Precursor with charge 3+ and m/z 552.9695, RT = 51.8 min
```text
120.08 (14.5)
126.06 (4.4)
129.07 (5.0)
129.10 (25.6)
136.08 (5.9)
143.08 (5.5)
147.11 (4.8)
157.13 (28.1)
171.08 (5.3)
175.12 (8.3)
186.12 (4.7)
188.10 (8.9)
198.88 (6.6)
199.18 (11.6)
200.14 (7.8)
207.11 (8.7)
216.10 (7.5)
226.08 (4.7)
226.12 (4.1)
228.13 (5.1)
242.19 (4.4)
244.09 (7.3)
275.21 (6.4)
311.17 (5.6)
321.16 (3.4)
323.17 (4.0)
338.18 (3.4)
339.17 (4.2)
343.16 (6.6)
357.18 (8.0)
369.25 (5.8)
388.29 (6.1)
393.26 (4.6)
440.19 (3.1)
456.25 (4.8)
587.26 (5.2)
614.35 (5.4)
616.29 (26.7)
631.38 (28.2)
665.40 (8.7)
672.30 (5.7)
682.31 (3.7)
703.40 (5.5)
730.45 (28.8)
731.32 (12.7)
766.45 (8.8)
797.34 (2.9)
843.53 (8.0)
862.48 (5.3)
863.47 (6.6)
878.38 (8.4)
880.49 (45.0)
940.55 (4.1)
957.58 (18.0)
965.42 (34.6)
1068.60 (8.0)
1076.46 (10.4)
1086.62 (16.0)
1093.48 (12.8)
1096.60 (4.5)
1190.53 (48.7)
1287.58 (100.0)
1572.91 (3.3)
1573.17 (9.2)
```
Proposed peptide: NTQNIENLVNELKK (confidence 99%)
Modified residues: none
Monoisotopic mass: 1655.8842 Da
Explained intensity: 28%
Bond coverage: 9 of 13
Order not shown by the fragments: N1-T2, Q3-I5, N10-E11
Peak labels: 129.10 y1-H2O | 147.11 y1 | 188.10 a2 | 216.10 b2 | 275.21 y2 | 339.17 internal-NIE-H2O | 343.16 internal-VNE | 357.18 internal-NIE | 388.29 y3 | 440.19 b4-H2O | 614.35 y5-NH3 | 631.38 y5 | 682.31 b6-H2O | 730.45 y6 | 797.34 b7-NH3 | 843.53 y7 | 940.55 y8-NH3 | 957.58 y8 | 1068.60 y9-H2O | 1086.62 y9

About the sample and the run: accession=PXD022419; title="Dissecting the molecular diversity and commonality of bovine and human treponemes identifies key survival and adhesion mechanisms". Recorded for this sample: organism: Treponema phagedenis; material: cell pellet. Proteolysis: trypsin. Measurements were performed with Q Exactive as the instrument.